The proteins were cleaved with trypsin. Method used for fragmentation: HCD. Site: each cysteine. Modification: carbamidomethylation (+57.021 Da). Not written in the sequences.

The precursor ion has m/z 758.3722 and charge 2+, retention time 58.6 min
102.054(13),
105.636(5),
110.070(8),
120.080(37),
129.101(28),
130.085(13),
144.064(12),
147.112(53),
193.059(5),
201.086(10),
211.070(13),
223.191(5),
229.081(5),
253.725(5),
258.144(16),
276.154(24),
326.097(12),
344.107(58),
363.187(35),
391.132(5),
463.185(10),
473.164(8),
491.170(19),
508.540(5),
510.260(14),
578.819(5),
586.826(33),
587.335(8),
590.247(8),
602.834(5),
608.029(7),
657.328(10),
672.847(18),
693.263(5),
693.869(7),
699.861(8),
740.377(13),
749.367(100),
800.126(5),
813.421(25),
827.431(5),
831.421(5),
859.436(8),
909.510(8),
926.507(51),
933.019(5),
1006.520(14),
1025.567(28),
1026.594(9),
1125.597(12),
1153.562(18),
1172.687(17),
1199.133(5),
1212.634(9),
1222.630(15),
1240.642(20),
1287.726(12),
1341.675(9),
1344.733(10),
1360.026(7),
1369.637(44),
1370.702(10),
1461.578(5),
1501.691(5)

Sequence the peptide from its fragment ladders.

For the precursor at m/z 758.3722 in charge state 2+, the neutral mass is 1514.730 Da.

Stepping through the y ions from the C-terminus, beginning from water plus a proton (19.018):
y1 147.112: +128.094 = K
y2 276.154: +129.042 = E
y3 363.187: +87.033 = S
y4 510.260: +147.073 = F
y5 657.328: +147.068 = F
y6 813.421: +156.093 = R
y7 926.507: +113.086 = L/I
y8 1025.567: +99.060 = V
Last y ion to whole peptide (MH+): 490.17 = residues left unassigned

b series, N-terminal residue first, counted from a proton (1.007):
b2 229.081: +228.074 = a gap that could be M + P, or N + N
b3 344.107: +115.026 = D
b4 491.170: +147.063 = F
b5 590.247: +99.077 = V
b7 859.436: +269.189 = a gap that could be L/I + R
b9 1153.562: +294.126 = maybe F + F
b11 1369.637: +216.075 = a gap that could be D + T, or E + S
Delta mass, final b ion to full peptide (MH+ minus water): 128.09 = K

So far the sequence reads [228.074]DFVLRFFSEK, with masses in place of the unread parts. Any L could be I.

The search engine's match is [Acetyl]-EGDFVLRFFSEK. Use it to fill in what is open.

The gap of 228.074 is [Acetyl]-EG, calculated 228.075.
Peptide mass: 1514.741 Da (calculated).

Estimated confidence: 99%
Ion assignments: {"imm E": 102.054, "imm F": 120.080, "y1-H2O": 129.101, "y1-NH3": 130.085, "a1": 144.064, "y1": 147.112, "a2": 201.086, "b2-H2O": 211.070, "b2": 229.081, "y2-H2O": 258.144, "y2": 276.154, "b3-H2O": 326.097, "b3": 344.107, "y3": 363.187, "b4-H2O": 473.164, "b4": 491.170, "y4": 510.260, "y9(2+)": 586.826, "b5": 590.247, "y5": 657.328, "y11(2+)": 672.847, "prec-H2O(2+)": 749.367, "y6": 813.421, "b7": 859.436, "y7": 926.507, "y8": 1025.567, "b9": 1153.562, "b11": 1369.637}